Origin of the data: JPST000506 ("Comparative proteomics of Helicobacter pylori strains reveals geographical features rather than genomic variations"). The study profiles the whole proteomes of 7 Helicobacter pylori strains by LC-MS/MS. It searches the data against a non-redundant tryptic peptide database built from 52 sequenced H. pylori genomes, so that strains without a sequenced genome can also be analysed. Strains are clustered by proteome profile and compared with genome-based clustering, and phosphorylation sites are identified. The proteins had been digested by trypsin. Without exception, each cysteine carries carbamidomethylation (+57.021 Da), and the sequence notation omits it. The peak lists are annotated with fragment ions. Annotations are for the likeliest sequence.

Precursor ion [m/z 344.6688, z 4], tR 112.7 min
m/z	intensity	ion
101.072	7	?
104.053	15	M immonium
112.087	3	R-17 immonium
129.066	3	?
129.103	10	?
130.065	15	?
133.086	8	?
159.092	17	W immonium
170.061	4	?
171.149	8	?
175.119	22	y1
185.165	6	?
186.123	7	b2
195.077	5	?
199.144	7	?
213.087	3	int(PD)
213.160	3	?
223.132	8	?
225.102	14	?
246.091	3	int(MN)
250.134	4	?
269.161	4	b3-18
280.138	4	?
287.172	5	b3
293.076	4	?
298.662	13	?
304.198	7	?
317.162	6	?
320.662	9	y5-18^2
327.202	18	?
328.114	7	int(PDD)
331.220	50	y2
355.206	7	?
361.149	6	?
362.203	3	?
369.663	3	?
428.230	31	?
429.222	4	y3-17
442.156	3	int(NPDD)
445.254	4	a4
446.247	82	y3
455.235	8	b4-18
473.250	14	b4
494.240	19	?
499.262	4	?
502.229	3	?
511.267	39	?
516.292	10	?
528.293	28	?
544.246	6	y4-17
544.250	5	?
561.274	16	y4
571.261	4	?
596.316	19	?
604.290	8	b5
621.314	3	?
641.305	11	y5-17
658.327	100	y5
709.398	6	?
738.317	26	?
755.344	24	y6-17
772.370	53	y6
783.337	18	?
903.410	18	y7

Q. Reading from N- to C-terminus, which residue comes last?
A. Residue: arginine (R).

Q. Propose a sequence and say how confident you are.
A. KGTWMNPDDRR (confidence 99%)

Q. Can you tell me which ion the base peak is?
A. For m/z 658.327, the assignment is y5: the last 5 residues (PDDRR), charge 1+.

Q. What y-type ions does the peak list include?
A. y1, y2, y3, y4, y5, y6 and y7.